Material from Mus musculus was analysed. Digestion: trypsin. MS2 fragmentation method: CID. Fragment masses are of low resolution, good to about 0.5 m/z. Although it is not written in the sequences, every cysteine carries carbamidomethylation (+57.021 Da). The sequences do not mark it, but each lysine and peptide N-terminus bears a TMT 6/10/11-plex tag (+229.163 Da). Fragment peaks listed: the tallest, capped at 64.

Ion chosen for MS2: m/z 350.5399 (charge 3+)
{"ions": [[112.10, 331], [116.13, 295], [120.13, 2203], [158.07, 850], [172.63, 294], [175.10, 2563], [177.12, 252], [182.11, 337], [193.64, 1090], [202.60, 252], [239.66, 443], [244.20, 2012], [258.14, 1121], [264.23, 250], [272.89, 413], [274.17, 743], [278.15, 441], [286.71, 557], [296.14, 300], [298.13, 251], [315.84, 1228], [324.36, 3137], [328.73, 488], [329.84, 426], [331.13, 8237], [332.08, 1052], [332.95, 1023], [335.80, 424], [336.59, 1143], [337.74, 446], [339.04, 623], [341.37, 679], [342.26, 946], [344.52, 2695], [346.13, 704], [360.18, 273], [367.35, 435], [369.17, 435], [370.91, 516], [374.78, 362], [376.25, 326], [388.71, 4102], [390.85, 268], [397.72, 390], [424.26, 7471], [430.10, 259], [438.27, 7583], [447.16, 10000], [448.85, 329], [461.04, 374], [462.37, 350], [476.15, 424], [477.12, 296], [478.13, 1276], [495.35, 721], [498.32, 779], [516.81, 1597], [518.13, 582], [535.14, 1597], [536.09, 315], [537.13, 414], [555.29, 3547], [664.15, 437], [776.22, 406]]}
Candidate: REGFGVR
Estimated confidence: 99%
Competing matches: none
PTMs: only the fixed ones
Formula: C43[13C]4H77N14[15N]O12
Calculated mass: 1048.5981 Da
Error: -0.2 ppm
Share of listed intensity explained: 46%
Cleavages seen: 6 of 6
Organism: Mus musculus
Observed mass: 1048.598 Da
Marked peaks: 120.13 -> imm F | 158.07 -> y1-NH3 | 175.10 -> y1 | 193.64 -> b1++ | 239.66 -> y4++ | 258.14 -> b2++ | 274.17 -> y2 | 331.13 -> y3 | 344.52 -> p-H2O+++ | 360.18 -> b4++ | 388.71 -> b5++ | 438.27 -> b6++ | 478.13 -> y4 | 535.14 -> y5 | 536.09 -> y5 M+1 | 555.29 -> b3-NH3